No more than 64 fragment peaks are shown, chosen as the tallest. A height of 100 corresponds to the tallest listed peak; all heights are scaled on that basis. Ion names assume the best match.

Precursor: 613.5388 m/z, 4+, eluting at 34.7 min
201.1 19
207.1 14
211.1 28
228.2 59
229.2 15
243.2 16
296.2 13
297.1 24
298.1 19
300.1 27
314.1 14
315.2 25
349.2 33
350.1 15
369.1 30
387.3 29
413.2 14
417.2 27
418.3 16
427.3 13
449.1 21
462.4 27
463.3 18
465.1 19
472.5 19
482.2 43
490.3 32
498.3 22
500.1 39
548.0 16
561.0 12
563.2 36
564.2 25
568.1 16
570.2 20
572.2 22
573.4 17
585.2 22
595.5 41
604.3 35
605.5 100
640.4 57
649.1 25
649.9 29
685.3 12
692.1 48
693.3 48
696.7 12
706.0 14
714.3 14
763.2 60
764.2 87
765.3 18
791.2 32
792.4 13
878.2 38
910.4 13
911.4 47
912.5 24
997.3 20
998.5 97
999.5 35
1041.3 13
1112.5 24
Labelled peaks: 490.3 is y(4), 791.2 is y(6), 878.2 is y(7), 1041.3 is y(8), 685.3 is y(12)++, 764.2 is y(14)++, 714.3 is b(7), 498.3 is b(10)++, 570.2 is b(12)++, 706.0 is b(15)++, 640.4 is b(14)-H2O++, 605.5 is b(13)++ or y(5)
Top hit: KYNGGGHPLASGASIYSWDEADR
Reliability: 99%
Elemental formula: C107H155N31O36 | Monoisotopic mass: 2450.1251 Da | Mass error: +0.4 ppm | Stretches of unproven order: K1-H7, P8-L9, A13-I15, W18-D19, E20-R23

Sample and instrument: organism=Bacillus subtilis subsp. subtilis NCIB 3610 = ATCC 6051 = DSM 10. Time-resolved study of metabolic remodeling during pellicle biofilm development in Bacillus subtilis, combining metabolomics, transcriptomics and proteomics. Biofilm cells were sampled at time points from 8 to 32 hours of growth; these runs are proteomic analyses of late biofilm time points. Sample conditions: strain: NCIB 3610; material: pellicle biofilm cells; time: 28 h. Protease for the digest: trypsin. Peptide fragmentation: HCD. The fragment scans are low resolution (about ±0.5 m/z).